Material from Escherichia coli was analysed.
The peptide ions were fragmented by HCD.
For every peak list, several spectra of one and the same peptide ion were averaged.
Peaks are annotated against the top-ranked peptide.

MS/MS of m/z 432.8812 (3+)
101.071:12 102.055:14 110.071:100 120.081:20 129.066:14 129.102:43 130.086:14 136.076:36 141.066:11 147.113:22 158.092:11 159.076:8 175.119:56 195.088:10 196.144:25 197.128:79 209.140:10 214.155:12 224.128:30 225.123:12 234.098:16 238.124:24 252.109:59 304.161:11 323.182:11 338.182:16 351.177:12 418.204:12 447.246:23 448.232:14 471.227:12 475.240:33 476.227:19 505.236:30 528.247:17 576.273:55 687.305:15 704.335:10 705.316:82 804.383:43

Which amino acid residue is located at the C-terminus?
Arginine (R)

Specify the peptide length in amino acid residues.
Its length is 12 residues.

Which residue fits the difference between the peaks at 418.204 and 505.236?
gap=87.032; residue=serine (S); residue mass=87.032

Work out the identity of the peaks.
y1 +R (175.119) | y2 +E (304.161) | y3 +N (418.204) | y4 +S (505.236) | y5 +A (576.273) | y6 +E (705.316) | y7 +V (804.383) | y8(2+) +H (471.227) | y10(2+) +GG (528.247) | y1-NH3 (158.092) | y6-H2O (687.305) | b2-NH3 (225.123) | b4-H2O (338.182) | b5-H2O (475.240) | b5-NH3 (476.227) | b5-H2O(2+) (238.124) | b7-NH3 (704.335) | a1 (101.071) | a2 (214.155) | internal-AS-H2O (141.066) | internal-AS (159.076) | internal-GH (195.088) | internal-GGH (252.109) | internal-GGHV (351.177) | imm(E) (102.055) | imm(H) (110.071)

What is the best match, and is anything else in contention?
QLGGHVEASNER (99%)

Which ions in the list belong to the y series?
y1, y2, y3, y4, y5, y6, y7, y8 and y10.

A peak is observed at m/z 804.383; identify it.
m/z 804.383 is assigned as y7, that is, the last 7 residues (VEASNER), charge 1+.

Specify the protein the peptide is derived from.
GMP synthase [glutamine-hydrolyzing] (guaA, P04079), residues 95 to 106.